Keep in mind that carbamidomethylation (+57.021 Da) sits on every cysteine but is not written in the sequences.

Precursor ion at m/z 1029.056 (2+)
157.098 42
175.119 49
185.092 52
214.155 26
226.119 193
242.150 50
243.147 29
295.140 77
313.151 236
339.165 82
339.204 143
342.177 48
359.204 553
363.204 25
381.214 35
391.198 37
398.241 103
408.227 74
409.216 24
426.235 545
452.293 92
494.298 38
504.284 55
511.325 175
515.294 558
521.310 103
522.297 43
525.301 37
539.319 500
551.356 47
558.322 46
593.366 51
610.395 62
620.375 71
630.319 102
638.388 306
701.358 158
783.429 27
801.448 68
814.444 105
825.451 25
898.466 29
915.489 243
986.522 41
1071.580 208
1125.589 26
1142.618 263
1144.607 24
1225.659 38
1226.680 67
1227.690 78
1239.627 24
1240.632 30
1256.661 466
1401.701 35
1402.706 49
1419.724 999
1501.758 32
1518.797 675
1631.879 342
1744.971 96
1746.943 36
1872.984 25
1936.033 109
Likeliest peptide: SPQLLVYNAK(+27.99)TLADGVPSR [0.90]
Mods: formylation on K10 | Chemical formula: C91H149N25O29 | Monoisotopic mass: 2056.0953 Da
Annotation:
157.098 42 a2+
175.119 49 y1+
185.092 52 b2+
214.155 26 int QL-CO
226.119 193 int PQ
242.150 50 int QL
243.147 29 unassigned
295.140 77 b3-H2O+
313.151 236 b3+
339.165 82 unassigned
339.204 143 int PQL
342.177 48 y3-NH3+
359.204 553 y3+
363.204 25 unassigned
381.214 35 unassigned
391.198 37 unassigned
398.241 103 a4+
408.227 74 b4-H2O+
409.216 24 unassigned
426.235 545 b4+
452.293 92 unassigned
494.298 38 unassigned
504.284 55 unassigned
511.325 175 a5+
515.294 558 y5+
521.310 103 b5-H2O+
522.297 43 b5-NH3+
525.301 37 unassigned
539.319 500 b5+
551.356 47 int PQLLV
558.322 46 unassigned
593.366 51 unassigned
610.395 62 a6+
620.375 71 b6-H2O+
630.319 102 y6+
638.388 306 b6+
701.358 158 y7+
783.429 27 unassigned
801.448 68 b7+
814.444 105 y8+
825.451 25 unassigned
898.466 29 unassigned
915.489 243 b8+
986.522 41 unassigned
1071.580 208 y10+
1125.589 26 b10-NH3+
1142.618 263 b10+
1144.607 24 unassigned
1225.659 38 b11-H2O+
1226.680 67 unassigned
1227.690 78 unassigned
1239.627 24 y12-NH3+
1240.632 30 y12-NH3+ 13C
1256.661 466 y12+
1401.701 35 y13-H2O+
1402.706 49 y13-NH3+
1419.724 999 y13+
1501.758 32 y14-NH3+
1518.797 675 y14+
1631.879 342 y15+
1744.971 96 y16+
1746.943 36 unassigned
1872.984 25 unassigned
1936.033 109 unassigned

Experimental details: Sample: Mus musculus. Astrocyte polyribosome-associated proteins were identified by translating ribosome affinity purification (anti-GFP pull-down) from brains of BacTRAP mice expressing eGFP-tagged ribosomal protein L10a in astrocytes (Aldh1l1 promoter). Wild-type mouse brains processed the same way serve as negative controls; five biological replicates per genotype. Digest: trypsin. The spectra come from Q Exactive HF, and fragmentation was by HCD.